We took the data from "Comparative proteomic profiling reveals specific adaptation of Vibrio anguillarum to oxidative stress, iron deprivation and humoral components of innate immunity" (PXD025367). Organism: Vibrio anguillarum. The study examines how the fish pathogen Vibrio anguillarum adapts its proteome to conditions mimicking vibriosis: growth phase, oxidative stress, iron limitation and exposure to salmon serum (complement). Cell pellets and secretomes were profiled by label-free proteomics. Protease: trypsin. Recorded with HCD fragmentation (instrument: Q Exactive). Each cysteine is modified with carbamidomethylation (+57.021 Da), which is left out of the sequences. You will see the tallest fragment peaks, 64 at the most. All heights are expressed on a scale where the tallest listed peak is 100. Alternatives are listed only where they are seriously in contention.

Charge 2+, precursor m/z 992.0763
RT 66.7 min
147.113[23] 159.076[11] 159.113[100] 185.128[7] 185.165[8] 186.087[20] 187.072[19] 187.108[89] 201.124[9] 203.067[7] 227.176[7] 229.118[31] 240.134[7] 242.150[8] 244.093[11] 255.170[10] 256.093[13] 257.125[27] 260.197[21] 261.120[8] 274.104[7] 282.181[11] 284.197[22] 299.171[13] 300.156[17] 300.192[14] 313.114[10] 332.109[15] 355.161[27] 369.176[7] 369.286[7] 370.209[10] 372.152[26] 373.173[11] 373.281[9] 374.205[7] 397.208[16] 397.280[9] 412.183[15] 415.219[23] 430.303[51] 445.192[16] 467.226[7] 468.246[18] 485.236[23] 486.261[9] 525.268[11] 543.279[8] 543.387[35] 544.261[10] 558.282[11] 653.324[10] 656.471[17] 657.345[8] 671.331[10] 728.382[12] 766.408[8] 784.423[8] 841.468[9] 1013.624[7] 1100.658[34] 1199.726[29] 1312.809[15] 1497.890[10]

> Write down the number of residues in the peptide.
Number of residues: 19.

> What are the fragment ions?
y1 (147.113); y2 (260.197); y3 (373.281); y4 (430.303); y5 (543.387); y6 (656.471); y9 (1013.624); y10 (1100.658); y11 (1199.726); y12 (1312.809); y14 (1497.890); b2 (187.108); b3 (300.192); b4 (415.219); b5 (486.261); b6 (543.279); b7 (671.331); b8 (784.423); b3-H2O (282.181); b4-H2O (397.208); b5-H2O (468.246); b6-H2O (525.268); b7-H2O (653.324); b8-H2O (766.408); a2 (159.113); internal DA-CO (159.076); internal GQ (186.087); internal DA (187.072); internal ID-CO (201.124); internal SD (203.067); internal II (227.176); internal ID (229.118); internal QL (242.150); internal DAG (244.093); internal AGQ (257.125); internal ILG (284.197); internal GQL (299.171); internal IDA (300.156); internal SDE (332.109); internal AGQL (370.209); internal DAGQ (372.152); internal IILG (397.280); internal SDEI (445.192)

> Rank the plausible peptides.
SVIDAGQLVSDEIILGLIK 0.99

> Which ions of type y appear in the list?
y1, y2, y3, y4, y5, y6, y9, y10, y11, y12 and y14.

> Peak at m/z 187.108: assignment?
m/z 187.108 is labelled b2, which refers to the first 2 residues (SV), charge 1+.

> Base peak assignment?
Ion a2 is the peak at m/z 159.113: the first 2 residues (SV), charge 1+, minus CO.

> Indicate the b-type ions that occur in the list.
b2, b3, b4, b5, b6, b7 and b8.